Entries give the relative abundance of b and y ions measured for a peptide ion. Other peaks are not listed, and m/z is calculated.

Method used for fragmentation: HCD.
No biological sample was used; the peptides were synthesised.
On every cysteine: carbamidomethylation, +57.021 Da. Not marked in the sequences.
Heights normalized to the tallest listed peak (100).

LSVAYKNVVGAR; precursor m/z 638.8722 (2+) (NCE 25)
538.814 (100) = y10(2+)
615.357 (92) = y6
582.330 (83) = y11(2+)
906.516 (80) = y8
743.452 (78) = y7
489.280 (66) = y9(2+)
977.553 (57) = y9
371.229 (34) = b4
175.119 (28) = y1
201.123 (25) = b2
300.192 (22) = b3
402.246 (22) = y4
303.178 (21) = y3
534.292 (18) = b5
453.761 (15) = y8(2+)
501.314 (14) = y5
372.230 (12) = y7(2+)
1076.621 (12) = y10
662.387 (10) = b6
974.567 (9) = b9
776.430 (8) = b7
875.499 (6) = b8
1102.625 (5) = b11
246.156 (4) = y2

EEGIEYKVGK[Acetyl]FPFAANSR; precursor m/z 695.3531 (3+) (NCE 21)
762.389 (100) = y7
828.431 (97) = y14(2+)
381.698 (89) = y7(2+)
913.483 (72) = y16(2+)
763.909 (43) = y13(2+)
455.233 (22) = y8(2+)
518.268 (19) = y5
682.378 (17) = y12(2+)
909.458 (16) = y8
665.337 (14) = y6
1322.663 (13) = b11
259.092 (12) = b2
661.835 (12) = b11(2+)
819.414 (10) = b14(2+)
884.973 (10) = y15(2+)
447.231 (9) = y4
316.114 (7) = b3
429.198 (7) = b4
588.301 (7) = b10(2+)
721.304 (5) = b6
558.241 (4) = b5
1175.594 (4) = b10
376.194 (3) = y3
568.796 (2) = y10(2+)
710.361 (2) = b12(2+)
783.896 (2) = b13(2+)
948.467 (2) = b8
1005.489 (2) = b9
1235.653 (1) = y11

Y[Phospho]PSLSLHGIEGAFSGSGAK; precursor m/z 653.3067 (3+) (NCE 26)
653.297 (100) = b12(2+)
809.415 (38) = y17(2+)
709.357 (25) = y15(2+)
341.090 (17) = b2
781.384 (13) = y9
765.899 (11) = y16(2+)
589.268 (9) = b10(2+)
910.427 (9) = y10
857.942 (7) = y18(2+)
506.257 (5) = y6
609.299 (5) = y13(2+)
617.779 (5) = b11(2+)
724.362 (5) = y8
524.747 (4) = b9(2+)
1080.532 (4) = y12
428.122 (3) = b3
147.113 (2) = y1
327.166 (2) = y7(2+)
419.225 (2) = y5
665.841 (1) = y14(2+)
1048.486 (1) = b9

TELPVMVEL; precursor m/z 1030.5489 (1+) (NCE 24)
770.412 (100) = b7
687.375 (97) = y6
671.343 (56) = b6
899.454 (54) = b8
540.303 (23) = b5
800.459 (20) = y7
344.182 (8) = b3
491.253 (8) = y4
441.234 (7) = b4

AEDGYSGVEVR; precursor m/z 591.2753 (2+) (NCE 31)
646.352 (100) = y6
981.464 (73) = y9
201.087 (40) = b2
559.320 (37) = y5
866.437 (37) = y8
175.119 (32) = y1
809.415 (19) = y7
274.187 (17) = y2
316.114 (11) = b3
403.230 (10) = y3
373.135 (6) = b4
502.298 (6) = y4
1110.506 (2) = y10